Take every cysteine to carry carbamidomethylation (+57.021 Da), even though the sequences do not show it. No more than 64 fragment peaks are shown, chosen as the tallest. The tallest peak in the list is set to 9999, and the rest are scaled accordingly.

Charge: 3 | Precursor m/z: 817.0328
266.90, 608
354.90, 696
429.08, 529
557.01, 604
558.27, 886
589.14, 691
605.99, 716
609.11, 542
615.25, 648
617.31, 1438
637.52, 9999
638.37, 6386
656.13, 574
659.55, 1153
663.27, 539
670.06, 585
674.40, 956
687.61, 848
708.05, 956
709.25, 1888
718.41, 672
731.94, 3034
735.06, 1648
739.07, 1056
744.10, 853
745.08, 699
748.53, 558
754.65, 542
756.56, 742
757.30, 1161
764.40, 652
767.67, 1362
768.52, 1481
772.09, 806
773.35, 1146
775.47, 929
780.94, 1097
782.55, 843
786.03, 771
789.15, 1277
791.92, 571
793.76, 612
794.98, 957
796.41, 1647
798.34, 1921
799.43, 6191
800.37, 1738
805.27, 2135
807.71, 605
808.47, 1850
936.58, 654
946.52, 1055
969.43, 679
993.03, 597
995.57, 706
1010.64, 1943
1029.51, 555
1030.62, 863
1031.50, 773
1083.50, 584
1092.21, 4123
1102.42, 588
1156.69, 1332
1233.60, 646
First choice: HEYGAWDDKNPTVQTCNANTK 99%
Modified residues: only the fixed ones
Calculated mass: 2448.0764 Da
Error: +0.1 ppm
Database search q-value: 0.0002
Ion assignments: 1092.21 [y19^2] | 1010.64 [y18^2] | 808.47 [y7] | 768.52 [b20^3] | 617.31 [y11^2] | 1156.69 [y20^2] | 757.30 [b13^2] | 946.52 [y16^2] | 674.40 [y12^2] | 708.05 [b12^2] | 558.27 [b5] | 744.10 [b6] | 936.58 [y8] | 1233.60 [y11] | 1102.42 [b9]

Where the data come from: The peptides result from digestion with trypsin. Precursor fragmentation: CID. Low-resolution MS/MS; allow 0.5 m/z on fragment masses.